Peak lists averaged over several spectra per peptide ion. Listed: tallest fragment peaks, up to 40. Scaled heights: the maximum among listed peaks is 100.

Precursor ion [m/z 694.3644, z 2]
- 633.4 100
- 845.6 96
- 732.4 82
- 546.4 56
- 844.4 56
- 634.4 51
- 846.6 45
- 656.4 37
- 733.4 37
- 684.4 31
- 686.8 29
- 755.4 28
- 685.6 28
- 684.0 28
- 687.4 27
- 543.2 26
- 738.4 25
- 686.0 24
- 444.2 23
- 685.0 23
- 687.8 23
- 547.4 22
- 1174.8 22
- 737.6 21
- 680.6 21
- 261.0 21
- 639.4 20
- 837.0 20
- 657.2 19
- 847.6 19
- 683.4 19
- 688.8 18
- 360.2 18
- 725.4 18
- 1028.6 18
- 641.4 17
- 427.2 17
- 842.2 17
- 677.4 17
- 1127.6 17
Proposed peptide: VNDDVIVSWVNK, 99%
Calculated mass: 1386.7143 Da
Intensity explained: 62%
Cleavages seen: 8 of 11
From protein: Plastin-3 (pls3, Q6DG81)
Protein positions: 516-527
Order not fixed by the main ion series: V1-N2, N11-K12
What each peak is:
- 633.4 100 y5+
- 845.6 96 y7+
- 732.4 82 y6+
- 546.4 56 y4+
- 844.4 56 none
- 634.4 51 y5+ M+1
- 846.6 45 y7+ M+1
- 656.4 37 b6+
- 733.4 37 y6+ M+1
- 684.4 31 none
- 686.8 29 none
- 755.4 28 b7+
- 685.6 28 none
- 684.0 28 none
- 687.4 27 none
- 543.2 26 b5+
- 738.4 25 b7-NH3+
- 686.0 24 none
- 444.2 23 b4+
- 685.0 23 none
- 687.8 23 none
- 547.4 22 y4+ M+1
- 1174.8 22 y10+
- 737.6 21 none
- 680.6 21 none
- 261.0 21 y2+
- 639.4 20 b6-NH3+
- 837.0 20 none
- 657.2 19 none
- 847.6 19 none
- 683.4 19 none
- 688.8 18 none
- 360.2 18 y3+
- 725.4 18 none
- 1028.6 18 b9+
- 641.4 17 none
- 427.2 17 b4-NH3+
- 842.2 17 none
- 677.4 17 none
- 1127.6 17 b10+

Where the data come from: The sample comes from Danio rerio. Dissociation method: CID. Fragment tolerance: 0.5 m/z.